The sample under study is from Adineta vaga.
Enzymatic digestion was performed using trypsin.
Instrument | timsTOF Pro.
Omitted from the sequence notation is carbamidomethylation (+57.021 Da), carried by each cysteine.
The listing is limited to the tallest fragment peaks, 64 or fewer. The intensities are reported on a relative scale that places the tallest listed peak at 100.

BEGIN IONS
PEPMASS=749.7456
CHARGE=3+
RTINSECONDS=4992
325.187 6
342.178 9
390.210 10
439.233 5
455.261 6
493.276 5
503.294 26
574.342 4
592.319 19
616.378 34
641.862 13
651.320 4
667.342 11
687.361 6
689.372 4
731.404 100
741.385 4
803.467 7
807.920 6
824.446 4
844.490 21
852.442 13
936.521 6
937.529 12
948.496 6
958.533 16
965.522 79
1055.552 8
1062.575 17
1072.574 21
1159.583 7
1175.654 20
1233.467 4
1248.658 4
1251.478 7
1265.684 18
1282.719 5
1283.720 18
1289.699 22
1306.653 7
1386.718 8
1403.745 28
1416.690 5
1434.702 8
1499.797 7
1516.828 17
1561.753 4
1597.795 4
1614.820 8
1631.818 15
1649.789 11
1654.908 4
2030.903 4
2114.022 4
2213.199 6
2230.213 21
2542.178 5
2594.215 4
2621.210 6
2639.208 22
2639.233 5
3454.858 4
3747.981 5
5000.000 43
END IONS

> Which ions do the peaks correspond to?
y3 +TNR = 390.210, y4 +L = 503.294, y5 +L = 616.378, y6 +D = 731.404, y7 +L = 844.490, y8 +N = 958.533, y9 +N = 1072.574, y11 +PL = 1282.719, y11^2 = 641.862, b3 +NNL = 342.178, b4 +L = 455.261, b5 +H = 592.319, b6 +P = 689.372, b7 +Y = 852.442, b8 +L = 965.522, b9 +P = 1062.575, b10 +L = 1175.654, b11 +N = 1289.699, b12 +N = 1403.745, b13 +L = 1516.828, y9-17 = 1055.552, y11-17 = 1265.684, b8-17 = 948.496, b12-17 = 1386.718, b13-17 = 1499.797, b14-17 = 1614.820, b14-17^2 = 807.920, a7 = 824.446, a8 = 937.529, internal PLN = 325.187, internal PLNN = 439.233, internal PLNNLD = 667.342

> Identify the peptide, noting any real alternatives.
NNLLHPYLPLNNLDLLTNR (confident)